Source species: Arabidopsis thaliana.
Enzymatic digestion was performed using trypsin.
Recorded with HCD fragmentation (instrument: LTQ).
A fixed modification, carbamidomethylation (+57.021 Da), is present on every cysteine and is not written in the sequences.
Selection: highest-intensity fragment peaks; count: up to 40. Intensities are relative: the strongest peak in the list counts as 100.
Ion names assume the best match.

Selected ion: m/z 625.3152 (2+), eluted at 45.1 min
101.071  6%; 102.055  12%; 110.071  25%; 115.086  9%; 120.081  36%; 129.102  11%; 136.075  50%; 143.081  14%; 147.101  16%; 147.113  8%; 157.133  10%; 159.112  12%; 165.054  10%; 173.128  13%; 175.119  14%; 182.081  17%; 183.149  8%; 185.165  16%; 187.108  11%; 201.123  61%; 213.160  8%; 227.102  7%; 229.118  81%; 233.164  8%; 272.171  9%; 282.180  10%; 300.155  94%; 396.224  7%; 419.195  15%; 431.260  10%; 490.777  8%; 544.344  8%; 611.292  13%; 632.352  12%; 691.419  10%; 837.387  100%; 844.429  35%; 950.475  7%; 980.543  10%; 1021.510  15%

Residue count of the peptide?
Its length is 10 residues.

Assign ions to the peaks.
175.119 -> y1 +R, 611.292 -> y4 +WYS, 837.387 -> y6 +PE, 419.195 -> y6++, 950.475 -> y7 +I, 1021.510 -> y8 +A, 229.118 -> b2 +DI, 300.155 -> b3 +A, 201.123 -> a2, 227.102 -> internal-PE, 282.180 -> internal-AIP, 102.055 -> imm(E), 136.075 -> imm(Y)

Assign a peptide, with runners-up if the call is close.
DIAIPEWYSR (confidence 99%)

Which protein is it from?
L-arabinokinase (ARA1, O23461), residues 455 to 464; the same sequence is also encoded elsewhere (other genes: 3).

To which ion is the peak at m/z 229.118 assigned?
The ion b2 gives the peak at m/z 229.118; it corresponds to the first 2 residues (DI), charge 1+.

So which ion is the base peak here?
Assignment for m/z 837.387: y6, i.e. the last 6 residues (PEWYSR), charge 1+.